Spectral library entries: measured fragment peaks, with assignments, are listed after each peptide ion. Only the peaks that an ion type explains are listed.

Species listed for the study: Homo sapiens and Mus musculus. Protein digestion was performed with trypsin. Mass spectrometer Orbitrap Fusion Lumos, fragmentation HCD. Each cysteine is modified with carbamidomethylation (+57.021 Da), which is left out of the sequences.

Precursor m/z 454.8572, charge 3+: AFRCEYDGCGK
-----
147.113 19 = y1
186.124 8 = y2-H2O
191.118 34 = a2
204.134 34 = y2
332.647 6 = b5(2+)
333.087 6 = internal DGC
364.165 16 = y3
375.214 10 = b3
421.187 78 = y4
446.182 9 = internal RCE
507.250 5 = a4
518.206 6 = y5-H2O
535.246 9 = b4
536.214 100 = y5
563.724 10 = y9-H2O(2+)
572.730 41 = y9(2+)
593.251 15 = internal FRCE
636.292 27 = a5
637.257 9 = y10-H2O(2+)
637.758 12 = y10-H2O(2+) 13C
646.264 47 = y10(2+)
664.287 68 = b5
699.277 29 = y6
827.350 5 = b6
-----
Assignment confidence: very high, 99%

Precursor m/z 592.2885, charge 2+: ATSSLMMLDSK
-----
145.097 24 = a2
147.113 5 = y1
155.082 8 = b2-H2O
173.092 21 = b2
175.071 3 = internal SS
203.066 3 = internal DS
234.145 22 = y2
242.114 14 = b3-H2O
270.145 9 = internal SSL-H2O
288.156 3 = internal SSL
316.150 3 = internal LDS
329.146 9 = b4-H2O
349.172 16 = y3
442.230 5 = b5-H2O
444.246 4 = y4-H2O
462.256 16 = y4
491.200 4 = internal MMLD
497.241 10 = y9-H2O(2+)
583.282 4 = parent-H2O(2+)
724.337 74 = y6
837.420 34 = y7
924.452 39 = y8
993.474 8 = y9-H2O
1011.484 100 = y9
1112.532 5 = y10
-----
Assignment confidence: very high, 99%

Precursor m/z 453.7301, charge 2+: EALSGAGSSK
-----
145.061 3 = internal SG
147.113 12 = y1
173.092 20 = a2
173.128 6 = internal LS-CO
183.076 14 = b2-H2O
183.113 2 = internal LS-H2O
201.087 18 = b2
201.124 6 = internal LS
216.134 3 = y2-H2O
234.145 9 = y2
273.120 2 = internal SGAG
296.161 9 = b3-H2O
297.149 3 = y7(2+)
314.170 2 = b3
321.177 5 = y3
360.190 4 = y4-H2O
378.199 15 = y4
383.193 7 = b4-H2O
449.235 14 = y5
488.248 2 = y6-H2O
506.257 57 = y6
575.278 8 = y7-H2O
593.289 100 = y7
688.361 3 = y8-H2O
706.373 32 = y8
760.377 2 = y9-NH3
777.410 5 = y9
-----
Assignment confidence: very high, 99%